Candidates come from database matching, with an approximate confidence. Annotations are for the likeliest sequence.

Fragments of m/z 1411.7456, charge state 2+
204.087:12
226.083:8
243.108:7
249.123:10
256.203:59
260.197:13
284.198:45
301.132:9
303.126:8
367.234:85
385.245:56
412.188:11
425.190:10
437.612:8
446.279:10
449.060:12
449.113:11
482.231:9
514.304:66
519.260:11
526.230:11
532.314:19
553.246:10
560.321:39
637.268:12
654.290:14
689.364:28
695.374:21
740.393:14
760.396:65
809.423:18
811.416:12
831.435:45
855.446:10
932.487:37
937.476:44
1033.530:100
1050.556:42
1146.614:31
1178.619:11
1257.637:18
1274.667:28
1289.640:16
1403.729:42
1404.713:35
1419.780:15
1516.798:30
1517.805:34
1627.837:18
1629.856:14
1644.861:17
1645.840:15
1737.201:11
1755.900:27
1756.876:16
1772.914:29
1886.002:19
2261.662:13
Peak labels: 1033.530 (y9), 367.234 (b3-H2O), 514.304 (b4-H2O), 760.396 (y6), 256.203 (a2), 385.245 (b3), 284.198 (b2), 831.435 (y7), 937.476 (b7), 1050.556 (b8), 1403.729 (y12), 560.321 (y4), 932.487 (y8), 1517.805 (y13 isotope), 1146.614 (y10), 1516.798 (y13), 1772.914 (y15), 1274.667 (y11), 689.364 (y5), 1755.900 (y15-NH3), 695.374 (b5), 532.314 (b4), 1886.002 (y16), 809.423 (b6), 1627.837 (y14-NH3), 1257.637 (y11-NH3), 1644.861 (y14), 1289.640 (b10-NH3), 1419.780 (b11), 260.197 (y2), 526.230 (int. TFYN), 1178.619 (b9), 519.260 (int. YNQL), 412.188 (int. TFY), 249.123 (int. TF), 446.279 (y3), 301.132 (int. NW), 243.108 (int. NQ)
Top hit: (cam)-IITFYNQLQQLEQITTAAENWLK
Certainty: 75%
Neutral mass: 2821.477 Da

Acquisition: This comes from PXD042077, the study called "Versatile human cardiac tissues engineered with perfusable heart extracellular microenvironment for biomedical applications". Sample source (organism): Sus scrofa domesticus. Experimental condition: material: decellularized heart extracellular matrix hydrogel. Enzyme used for proteolysis: trypsin. Instrument: Q Exactive HF, HCD.